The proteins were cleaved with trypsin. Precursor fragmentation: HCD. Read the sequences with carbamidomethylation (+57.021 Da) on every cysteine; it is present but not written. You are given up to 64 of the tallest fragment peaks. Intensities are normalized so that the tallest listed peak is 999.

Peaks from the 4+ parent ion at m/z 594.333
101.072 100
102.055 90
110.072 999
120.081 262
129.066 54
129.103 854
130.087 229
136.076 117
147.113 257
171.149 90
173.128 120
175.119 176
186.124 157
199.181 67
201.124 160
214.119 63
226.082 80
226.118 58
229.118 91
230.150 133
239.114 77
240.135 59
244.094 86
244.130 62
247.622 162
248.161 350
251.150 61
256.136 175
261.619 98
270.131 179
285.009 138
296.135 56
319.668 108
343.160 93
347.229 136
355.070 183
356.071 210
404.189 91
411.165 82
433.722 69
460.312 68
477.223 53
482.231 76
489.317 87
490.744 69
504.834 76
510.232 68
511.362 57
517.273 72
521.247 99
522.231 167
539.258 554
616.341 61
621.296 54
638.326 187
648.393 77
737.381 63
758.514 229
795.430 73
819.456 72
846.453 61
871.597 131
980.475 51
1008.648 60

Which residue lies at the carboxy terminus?
Lysine (K).

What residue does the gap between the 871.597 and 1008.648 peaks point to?
The peaks are 137.051 apart, matching histidine (H) with residue mass 137.059.

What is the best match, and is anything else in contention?
KDGTHVVENVDATHIGKLIVTK (high)

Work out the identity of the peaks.
102.055 = Imm-E | 110.072 = Imm-H | 129.103 = y1-H2O | 130.087 = y1-NH3 | 147.113 = y1 | 173.128 = int. VT-CO | 186.124 = int. GK | 201.124 = int. VT | 214.119 = int. NV | 226.082 = int. EN-H2O | 226.118 = b2-H2O | 229.118 = int. VE | 230.150 = y2-H2O | 239.114 = int. TH | 244.094 = int. EN | 244.130 = b2 | 248.161 = y2 | 251.150 = int. HI | 261.619 = b5-NH3(2+) | 270.131 = b5(2+) | 296.135 = int. GTH | 319.668 = b6(2+) | 343.160 = int. VEN | 347.229 = y3 | 411.165 = int. DGTH | 433.722 = b8(2+) | 460.312 = y4 | 482.231 = b9-NH3(2+) | 490.744 = b9(2+) | 504.834 = y9(2+) | 521.247 = b5-H2O | 522.231 = b5-NH3 | 539.258 = b5 | 621.296 = b6-NH3 | 638.326 = b6 | 648.393 = y12(2+) | 758.514 = y7 | 819.456 = y15(2+) | 871.597 = y8 | 980.475 = b9 | 1008.648 = y9

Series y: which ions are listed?
y1, y2, y3, y4, y7, y8, y9, y12 and y15.

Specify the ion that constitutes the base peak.
The ion Imm-H accounts for m/z 110.072: the immonium ion of histidine.